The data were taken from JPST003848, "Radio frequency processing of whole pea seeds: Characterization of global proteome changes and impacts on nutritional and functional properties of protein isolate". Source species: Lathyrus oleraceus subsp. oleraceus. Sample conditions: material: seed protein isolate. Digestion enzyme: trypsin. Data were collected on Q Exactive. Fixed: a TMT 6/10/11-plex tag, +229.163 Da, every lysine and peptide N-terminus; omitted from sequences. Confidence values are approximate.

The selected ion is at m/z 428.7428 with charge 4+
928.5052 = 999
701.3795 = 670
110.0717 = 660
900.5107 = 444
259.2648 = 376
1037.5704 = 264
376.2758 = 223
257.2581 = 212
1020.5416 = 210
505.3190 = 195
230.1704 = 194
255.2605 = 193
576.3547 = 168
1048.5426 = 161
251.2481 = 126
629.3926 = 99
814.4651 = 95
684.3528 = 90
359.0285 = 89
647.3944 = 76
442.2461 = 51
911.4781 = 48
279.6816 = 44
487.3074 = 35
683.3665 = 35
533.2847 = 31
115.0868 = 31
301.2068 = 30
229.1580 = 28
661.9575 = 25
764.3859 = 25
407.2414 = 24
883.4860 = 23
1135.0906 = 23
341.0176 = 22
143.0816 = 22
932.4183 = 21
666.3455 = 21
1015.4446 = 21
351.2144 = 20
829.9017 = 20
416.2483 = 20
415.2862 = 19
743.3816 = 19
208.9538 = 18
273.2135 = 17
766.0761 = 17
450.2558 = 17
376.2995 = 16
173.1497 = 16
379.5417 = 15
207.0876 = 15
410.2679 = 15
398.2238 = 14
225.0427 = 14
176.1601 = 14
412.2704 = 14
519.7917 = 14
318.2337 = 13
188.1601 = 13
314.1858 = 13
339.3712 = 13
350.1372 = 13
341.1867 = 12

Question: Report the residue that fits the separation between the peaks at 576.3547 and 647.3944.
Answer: A residue mass of 71.0371, that of alanine (A), matches the observed gap of 71.0397.

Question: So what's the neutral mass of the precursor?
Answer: 1710.942 Da; that is (m/z − 1.00728) times 4.

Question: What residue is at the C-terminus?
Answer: That is lysine (K).

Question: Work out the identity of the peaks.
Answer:
376.2758 y1 +K
505.3190 y2 +E
576.3547 y3 +A
647.3944 y4 +A
301.2068 b1 +A
229.1580 b2(2+) +R
701.3795 b4 +ED
814.4651 b5 +I
928.5052 b6 +N
533.2847 b7(2+) +H
379.5417 b8(3+) +A
487.3074 y2-H2O
683.3665 b4-H2O
684.3528 b4-NH3
911.4781 b6-NH3
1048.5426 b7-NH3
273.2135 a1
900.5107 a6
115.0868 int(AA-CO)
143.0816 int(AA)
110.0717 immonium H
230.1704 cleaved tag

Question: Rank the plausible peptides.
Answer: AREDINHAAEK - firm, 99%

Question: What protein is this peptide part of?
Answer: Late embryogenesis abundant protein ECP63-like domain-containing protein (KIW84_031478, A0A9D4XRX4, Pisum sativum), residues 275 to 285.

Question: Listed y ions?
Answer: y1, y2, y3 and y4.

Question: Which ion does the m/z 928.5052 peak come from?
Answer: m/z 928.5052 corresponds to b6, i.e. the first 6 residues (AREDIN), charge 1+.

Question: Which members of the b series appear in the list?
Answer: b1, b2, b4, b5, b6, b7 and b8.